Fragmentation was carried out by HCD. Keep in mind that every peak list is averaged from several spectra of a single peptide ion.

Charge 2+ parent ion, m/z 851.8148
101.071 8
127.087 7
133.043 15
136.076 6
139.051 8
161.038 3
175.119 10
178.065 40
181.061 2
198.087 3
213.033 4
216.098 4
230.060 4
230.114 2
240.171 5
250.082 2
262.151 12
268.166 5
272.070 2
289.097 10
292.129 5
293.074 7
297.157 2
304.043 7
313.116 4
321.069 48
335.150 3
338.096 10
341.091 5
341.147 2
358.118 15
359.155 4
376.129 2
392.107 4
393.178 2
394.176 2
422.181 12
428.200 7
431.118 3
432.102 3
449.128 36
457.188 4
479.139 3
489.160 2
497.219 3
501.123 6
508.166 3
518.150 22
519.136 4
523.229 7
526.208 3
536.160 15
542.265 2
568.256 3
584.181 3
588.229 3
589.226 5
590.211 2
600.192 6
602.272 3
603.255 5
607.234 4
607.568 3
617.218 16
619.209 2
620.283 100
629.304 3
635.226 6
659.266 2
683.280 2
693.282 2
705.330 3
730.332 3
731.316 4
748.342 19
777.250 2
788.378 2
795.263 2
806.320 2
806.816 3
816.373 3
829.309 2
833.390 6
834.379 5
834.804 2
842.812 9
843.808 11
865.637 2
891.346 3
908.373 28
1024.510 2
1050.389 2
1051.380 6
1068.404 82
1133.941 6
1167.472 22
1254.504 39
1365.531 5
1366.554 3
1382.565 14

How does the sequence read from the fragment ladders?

Precursor m/z 851.8148 at 2+ works out to 1701.615 Da neutral mass.

Series: y; read from: C-terminus; start: water plus a proton (19.018):
y1 175.119: +156.101 = R
y2 262.151: +87.032 = S
y ion 422.181: +160.030 = a gap that may be C + G (this step gives no order)
y ion 523.229: +101.048 = T
y ion 620.283: +97.054 = P
y ion 748.342: +128.059 = Q
y ion 908.373: +160.031 = a gap that may be C + G (this step gives no order)
y ion 1068.404: +160.031 = a gap that may be C + G (this step gives no order)
y ion 1167.472: +99.068 = V
y ion 1254.504: +87.032 = S
y ion 1382.565: +128.061 = Q
From the final y ion to the whole peptide (MH+): 320.06 = an open gap

Starting from a proton (1.007), the b series reads from the N-terminus:
b ion 321.069: +320.062 = an open gap
b ion 449.128: +128.059 = Q
b ion 536.160: +87.032 = S
b ion 635.226: +99.066 = V
b ion 795.263: +160.037 = a gap that may be C + G (this step gives no order)

What the steps support is [gap 320.062]QSV[gap 160.037][gap 160.031]QPT[gap 160.030]SR; they leave the rest open.

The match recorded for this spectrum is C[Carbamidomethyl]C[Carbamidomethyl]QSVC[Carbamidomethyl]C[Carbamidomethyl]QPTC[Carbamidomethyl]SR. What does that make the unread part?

320.062 Da is C[Carbamidomethyl]C[Carbamidomethyl], whose residues add up to 320.061.
160.037 Da is C[Carbamidomethyl], whose residues add up to 160.031.
160.031 Da is C[Carbamidomethyl], whose residues add up to 160.031.
160.030 Da is C[Carbamidomethyl], whose residues add up to 160.031.
The whole peptide comes to 1701.615 Da, against 1701.615 measured.

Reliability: 99%
What each peak is: 101.07 -> imm Q, 133.04 -> a1, 175.12 -> y1, 198.09 -> int. QS-H2O, 216.10 -> int. QS, 262.15 -> y2, 289.10 -> int. C[Carbamidomethyl]Q, 293.07 -> a2, 321.07 -> b2, 358.12 -> int. C[Carbamidomethyl]QS-H2O, 376.13 -> int. C[Carbamidomethyl]QS, 422.18 -> y3, 431.12 -> b3-H2O, 432.10 -> b3-NH3, 449.13 -> b3, 508.17 -> a4, 518.15 -> b4-H2O, 519.14 -> b4-NH3, 523.23 -> y4, 536.16 -> b4, 602.27 -> y5-H2O, 603.26 -> y5-NH3, 607.23 -> a5, 617.22 -> b5-H2O, 620.28 -> y5, 635.23 -> b5, 730.33 -> y6-H2O, 731.32 -> y6-NH3, 748.34 -> y6, 777.25 -> b6-H2O, 795.26 -> b6, 842.81 -> p-H2O++, 891.35 -> y7-NH3, 908.37 -> y7, 1050.39 -> y8-H2O, 1051.38 -> y8-NH3, 1068.40 -> y8, 1167.47 -> y9, 1254.50 -> y10, 1365.53 -> y11-NH3, 1366.55 -> y11-NH3 M+1, 1382.57 -> y11